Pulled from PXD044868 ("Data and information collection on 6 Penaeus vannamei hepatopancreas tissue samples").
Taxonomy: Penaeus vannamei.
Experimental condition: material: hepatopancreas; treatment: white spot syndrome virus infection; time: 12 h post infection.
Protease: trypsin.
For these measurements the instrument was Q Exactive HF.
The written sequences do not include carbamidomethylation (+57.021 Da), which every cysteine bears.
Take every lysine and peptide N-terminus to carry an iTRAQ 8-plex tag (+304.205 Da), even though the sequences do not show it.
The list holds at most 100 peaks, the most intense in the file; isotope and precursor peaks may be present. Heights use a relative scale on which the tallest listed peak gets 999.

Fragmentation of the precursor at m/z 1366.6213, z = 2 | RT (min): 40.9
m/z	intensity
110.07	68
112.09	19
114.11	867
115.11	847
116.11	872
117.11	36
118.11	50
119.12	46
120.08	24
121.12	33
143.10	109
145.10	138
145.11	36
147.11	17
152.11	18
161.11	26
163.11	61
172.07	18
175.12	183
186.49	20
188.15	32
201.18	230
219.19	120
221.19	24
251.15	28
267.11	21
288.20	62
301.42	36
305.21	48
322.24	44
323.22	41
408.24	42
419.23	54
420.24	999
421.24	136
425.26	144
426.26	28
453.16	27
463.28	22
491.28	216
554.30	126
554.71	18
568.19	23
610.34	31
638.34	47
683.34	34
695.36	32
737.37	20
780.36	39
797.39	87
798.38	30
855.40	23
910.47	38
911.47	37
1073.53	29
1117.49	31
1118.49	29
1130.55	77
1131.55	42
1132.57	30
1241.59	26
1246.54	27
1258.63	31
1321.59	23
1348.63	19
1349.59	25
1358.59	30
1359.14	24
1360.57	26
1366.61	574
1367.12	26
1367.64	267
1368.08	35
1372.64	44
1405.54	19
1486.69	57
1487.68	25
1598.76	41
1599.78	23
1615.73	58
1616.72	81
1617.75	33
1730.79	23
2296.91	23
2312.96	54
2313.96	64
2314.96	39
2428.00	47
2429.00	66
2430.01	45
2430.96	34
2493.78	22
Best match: N[Deamidated]AFGCFDENNQGYINEEHLR
ID confidence: 0.99
Modified residues: deamidation on N1
Chemical formula: C110[13C]7H170N33[15N]O40S
Calculated monoisotopic mass: 2731.2239 Da
Error: +1.5 ppm
Backbone bonds with an ion: 19 of 19
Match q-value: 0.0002
Source protein: Putative myosin regulatory light chain 2 smooth muscle (C7M84_016912, A0A423SLL0)
Location: 105-124
Organism: Penaeus vannamei
Neutral mass: 2731.228 Da
Order not fixed by the main ion series: none
Identified fragments:
b1	420.24
reporter ion	116.11
reporter ion	114.11
reporter ion	115.11
p^2	1366.61
b2	491.28
y1	175.12
y3	425.26
b1+i	421.24
y4	554.30
y6	797.39
y13+i	1616.72
y9	1130.55
imm(H)	110.07
b18-17+i	2429.00
y19+i	2313.96
y2	288.20
y13	1615.73
y12	1486.69
y19	2312.96
reporter ion	118.11
whole tag	305.21
b3	638.34
b18-17	2428.00
reporter ion	119.12
b18-17+2i	2430.01
y11	1372.64
y9+i	1131.55
y3-17	408.24
y19+2i	2314.96
y6-17	780.36
y7	910.47
y7+i	911.47
reporter ion	117.11
y5	683.34
reporter ion	121.12
b4	695.36
y10	1258.63
b7	1117.49
a3	610.34
b7+i	1118.49
y8	1073.53
int HL	251.15
y3+i	426.26
b8	1246.54
y10-17	1241.59
b9	1360.57
b5	855.40
y14	1730.79
a2	463.28
int EH	267.11
imm(R-17)	112.09